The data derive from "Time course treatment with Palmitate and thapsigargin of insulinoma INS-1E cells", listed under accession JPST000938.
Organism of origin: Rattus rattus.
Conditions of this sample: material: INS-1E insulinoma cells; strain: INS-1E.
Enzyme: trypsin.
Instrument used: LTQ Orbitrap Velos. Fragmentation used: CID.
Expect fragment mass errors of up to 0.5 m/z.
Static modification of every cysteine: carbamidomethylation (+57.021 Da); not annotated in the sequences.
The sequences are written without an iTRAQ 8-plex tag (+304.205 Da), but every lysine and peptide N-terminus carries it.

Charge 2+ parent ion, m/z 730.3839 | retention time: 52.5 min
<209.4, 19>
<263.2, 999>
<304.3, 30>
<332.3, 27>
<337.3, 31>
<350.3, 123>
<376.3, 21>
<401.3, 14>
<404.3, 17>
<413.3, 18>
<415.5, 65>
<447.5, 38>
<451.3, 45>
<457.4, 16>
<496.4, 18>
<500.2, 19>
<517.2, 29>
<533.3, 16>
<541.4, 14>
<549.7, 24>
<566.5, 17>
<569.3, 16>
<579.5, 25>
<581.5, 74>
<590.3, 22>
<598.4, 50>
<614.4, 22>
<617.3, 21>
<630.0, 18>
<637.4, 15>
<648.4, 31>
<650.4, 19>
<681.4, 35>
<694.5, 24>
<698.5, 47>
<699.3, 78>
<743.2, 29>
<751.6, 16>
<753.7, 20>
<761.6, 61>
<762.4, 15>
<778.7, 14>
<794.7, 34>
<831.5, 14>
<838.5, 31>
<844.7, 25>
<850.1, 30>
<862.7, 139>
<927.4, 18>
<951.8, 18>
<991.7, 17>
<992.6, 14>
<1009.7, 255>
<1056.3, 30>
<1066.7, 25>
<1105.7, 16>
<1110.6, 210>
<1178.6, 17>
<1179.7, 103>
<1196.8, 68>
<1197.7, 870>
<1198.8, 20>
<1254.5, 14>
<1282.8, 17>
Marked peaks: [(263.2, "y2 +PF"), (350.3, "y3 +S"), (451.3, "y4 +T"), (598.4, "y5 +F"), (699.3, "y6 +T"), (648.4, "b3 +VED"), (761.6, "b4 +L"), (862.7, "b5 +T"), (1009.7, "b6 +F"), (1110.6, "b7 +T"), (1197.7, "b8 +S"), (332.3, "y3-18"), (681.4, "y6-18"), (1179.7, "b8-18"), (376.3, "a1"), (1198.8, "b8 iso1")]
Leading candidate: VEDLTFTSPF, probability 0.99
Elemental formula: C61[13C]7H102N13[15N]O21
Calculated monoisotopic mass: 1458.7549 Da
Precursor error: -1.1 ppm
Share of listed intensity explained: 72%
Cleavages seen: 6 of 9
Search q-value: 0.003
Precursor neutral mass: 1458.753 Da
Peptide ends: one end was not made by the enzyme